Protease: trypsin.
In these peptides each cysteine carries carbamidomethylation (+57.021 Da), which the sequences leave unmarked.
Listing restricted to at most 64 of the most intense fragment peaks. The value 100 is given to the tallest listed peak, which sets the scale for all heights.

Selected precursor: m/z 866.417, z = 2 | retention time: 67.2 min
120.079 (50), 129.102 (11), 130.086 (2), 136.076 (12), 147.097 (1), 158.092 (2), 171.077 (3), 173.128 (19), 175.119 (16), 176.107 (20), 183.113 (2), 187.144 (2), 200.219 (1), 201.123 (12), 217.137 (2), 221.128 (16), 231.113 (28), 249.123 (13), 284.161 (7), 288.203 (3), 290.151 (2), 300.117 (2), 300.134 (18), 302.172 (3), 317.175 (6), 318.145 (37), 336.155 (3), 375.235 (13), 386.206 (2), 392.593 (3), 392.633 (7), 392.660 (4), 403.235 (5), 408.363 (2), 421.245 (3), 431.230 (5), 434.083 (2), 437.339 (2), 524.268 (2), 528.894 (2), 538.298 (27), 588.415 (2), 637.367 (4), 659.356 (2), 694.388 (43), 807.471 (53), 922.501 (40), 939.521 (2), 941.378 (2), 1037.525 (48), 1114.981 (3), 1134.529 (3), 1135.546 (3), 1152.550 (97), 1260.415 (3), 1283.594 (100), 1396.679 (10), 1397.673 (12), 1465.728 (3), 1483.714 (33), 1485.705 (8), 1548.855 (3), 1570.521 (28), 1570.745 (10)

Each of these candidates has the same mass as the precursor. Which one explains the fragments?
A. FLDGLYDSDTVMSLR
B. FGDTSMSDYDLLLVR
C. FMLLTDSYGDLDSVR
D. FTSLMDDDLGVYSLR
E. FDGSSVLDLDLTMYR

Which one? D, FTSLMDDDLGVYSLR. Matched b and y ions stand at 3 for A, 1 for B, 1 for C, 15 for D and 1 for E.

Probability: 0.99
Peak identities: y(1) +R at 175.119, y(2) +L at 288.203, y(3) +S at 375.235, y(4) +Y at 538.298, y(5) +V at 637.367, y(6) +G at 694.388, y(7) +L at 807.471, y(8) +D at 922.501, y(9) +D at 1037.525, y(10) +D at 1152.550, y(11) +M at 1283.594, y(12) +L at 1396.679, y(13) +S at 1483.714, b(2) +FT at 249.123, b(3) +S at 336.155, y(1)-17 at 158.092, b(2)-18 at 231.113, b(3)-18 at 318.145, b(4)-18 at 431.230, a(2) at 221.128, int. SL-28 at 173.128, int. SL-18 at 183.113, int. SL at 201.123, int. TSL-18 at 284.161, int. TSL at 302.172, imm(F) at 120.079, imm(Y) at 136.076, y(12) isotope at 1397.673